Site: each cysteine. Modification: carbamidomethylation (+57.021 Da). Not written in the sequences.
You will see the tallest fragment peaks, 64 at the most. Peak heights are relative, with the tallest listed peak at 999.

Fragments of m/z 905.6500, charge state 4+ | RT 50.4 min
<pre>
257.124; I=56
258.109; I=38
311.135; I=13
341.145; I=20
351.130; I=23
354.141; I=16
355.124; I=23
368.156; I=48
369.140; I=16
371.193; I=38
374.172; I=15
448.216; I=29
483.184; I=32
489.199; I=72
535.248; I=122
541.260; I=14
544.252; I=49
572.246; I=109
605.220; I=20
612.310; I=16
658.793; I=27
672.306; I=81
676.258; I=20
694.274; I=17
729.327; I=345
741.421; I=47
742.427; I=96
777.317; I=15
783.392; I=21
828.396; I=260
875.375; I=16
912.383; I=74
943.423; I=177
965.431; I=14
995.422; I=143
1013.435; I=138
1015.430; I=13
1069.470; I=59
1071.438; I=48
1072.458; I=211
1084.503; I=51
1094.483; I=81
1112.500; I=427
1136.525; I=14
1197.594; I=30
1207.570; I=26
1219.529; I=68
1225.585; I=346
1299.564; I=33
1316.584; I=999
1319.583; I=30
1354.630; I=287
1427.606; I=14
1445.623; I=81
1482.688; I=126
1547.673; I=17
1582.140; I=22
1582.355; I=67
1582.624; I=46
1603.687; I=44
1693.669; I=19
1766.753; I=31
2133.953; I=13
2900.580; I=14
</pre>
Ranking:
#1 FASEHPGGETVLEQQAGDYGTEPFEDVGHSSDAR	99%
Mods: none
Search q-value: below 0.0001
Order taken from the database: F1-H5, P6-G7, G8-E9, Q15-D18, G20-T21, S31-R34
Peak annotations:
m/z 448.22: y4
m/z 535.25: y5
m/z 672.31: y6
m/z 729.33: y7
m/z 828.40: y8
m/z 943.42: y9
m/z 1072.46: y10
m/z 1219.53: y11
m/z 1316.58: y12
m/z 658.79: y12++
m/z 1445.62: y13
m/z 1603.69: y15
m/z 1766.75: y16
m/z 1069.47: y20++
m/z 965.43: y27+++
m/z 572.25: b5
m/z 912.38: b9
m/z 1013.44: b10
m/z 1112.50: b11
m/z 1225.59: b12
m/z 1354.63: b13
m/z 1482.69: b14
m/z 1299.56: y12-NH3
m/z 1427.61: y13-H2O
m/z 875.38: y16-NH3++
m/z 995.42: b10-H2O
m/z 1094.48: b11-H2O
m/z 1207.57: b12-H2O
m/z 544.25: a5
m/z 1084.50: a11
m/z 1197.59: a12
m/z 257.12: int QQ
m/z 258.11: int EQ
m/z 341.15: int PGGE
m/z 354.14: int SEH
m/z 371.19: int LEQ
m/z 374.17: int EPF
m/z 489.20: int PFED
m/z 541.26: int PGGETV

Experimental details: Derived from Schistosoma mansoni. Sample details: material: esophageal fragment; time: adult, 45 days after mouse infection. enzyme=trypsin.